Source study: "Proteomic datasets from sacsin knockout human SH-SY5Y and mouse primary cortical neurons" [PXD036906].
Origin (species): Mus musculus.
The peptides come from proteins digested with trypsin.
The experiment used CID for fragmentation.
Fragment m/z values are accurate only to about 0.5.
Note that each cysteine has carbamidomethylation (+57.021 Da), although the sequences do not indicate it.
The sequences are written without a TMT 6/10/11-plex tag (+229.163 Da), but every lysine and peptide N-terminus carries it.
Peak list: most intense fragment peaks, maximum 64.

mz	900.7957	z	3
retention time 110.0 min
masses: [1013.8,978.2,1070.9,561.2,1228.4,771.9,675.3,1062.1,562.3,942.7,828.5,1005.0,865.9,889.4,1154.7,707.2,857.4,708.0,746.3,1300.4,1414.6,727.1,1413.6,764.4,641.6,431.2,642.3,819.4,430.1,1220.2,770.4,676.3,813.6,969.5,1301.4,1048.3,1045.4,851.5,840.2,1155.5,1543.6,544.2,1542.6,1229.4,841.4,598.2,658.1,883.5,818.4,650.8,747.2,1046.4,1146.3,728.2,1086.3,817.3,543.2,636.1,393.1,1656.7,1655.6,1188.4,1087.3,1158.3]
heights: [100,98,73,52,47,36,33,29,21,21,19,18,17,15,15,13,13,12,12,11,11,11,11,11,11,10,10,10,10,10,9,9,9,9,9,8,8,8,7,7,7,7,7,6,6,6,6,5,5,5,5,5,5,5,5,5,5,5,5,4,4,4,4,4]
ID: ATYATSDFTLLELNNAANPAFNL
Estimated probability: 0.90
Molecular formula: C119[13C]4H187N28[15N]O39
Monoisotopic mass: 2699.3646 Da
Share of listed intensity explained: 68%
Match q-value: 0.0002
Specificity: one end was not made by the enzyme
Identified fragments:
* 393.1 = y3
* 543.2 = y5-H2O
* 544.2 = y5-NH3
* 561.2 = y5
* 562.3 = y5 isotope
* 636.1 = b4
* 675.3 = y6
* 676.3 = y6 isotope
* 707.2 = b11^2
* 746.3 = y7
* 747.2 = y7 isotope
* 771.9 = b12^2
* 817.3 = y8
* 819.4 = b13-H2O^2
* 828.5 = b13^2
* 942.7 = b15^2
* 978.2 = b16^2
* 1013.8 = b17^2
* 1045.4 = y10
* 1046.4 = y10 isotope
* 1070.9 = b18^2
* 1154.7 = b20^2
* 1228.4 = b21^2
* 1300.4 = b10
* 1301.4 = b10 isotope
* 1413.6 = b11
* 1414.6 = b11 isotope
* 1542.6 = b12
* 1543.6 = b12 isotope